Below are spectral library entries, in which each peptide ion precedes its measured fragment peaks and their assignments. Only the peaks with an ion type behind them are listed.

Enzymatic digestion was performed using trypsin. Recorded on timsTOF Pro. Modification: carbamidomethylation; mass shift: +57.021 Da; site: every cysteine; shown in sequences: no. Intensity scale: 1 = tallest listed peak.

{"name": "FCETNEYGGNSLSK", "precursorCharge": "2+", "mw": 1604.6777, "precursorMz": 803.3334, "productMz": [825.399,538.192,520.181,1169.531,1068.482,308.103,1298.573,645.312,764.255,794.819,954.443], "relInt": [1.00,0.18,0.17,0.17,0.14,0.13,0.11,0.10,0.10,0.09,0.09], "assignment": ["y8","b4","b4-18","y11","y10","b2","y12","y7-17","b6-17","precursor-17^2","y9"]}
Certainty: 99%

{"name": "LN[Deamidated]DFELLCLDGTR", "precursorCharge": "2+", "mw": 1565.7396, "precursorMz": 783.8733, "productMz": [834.406,721.320,947.485,602.242,733.335,561.294,1076.529,705.337,620.249,448.216,491.207,333.181], "relInt": [1.00,0.66,0.55,0.32,0.29,0.27,0.27,0.22,0.22,0.21,0.16,0.11], "assignment": ["y7","y6","y8","b5-18","b6","y5","y9","a6","b5","y4","b4","y3"]}
Certainty: 95%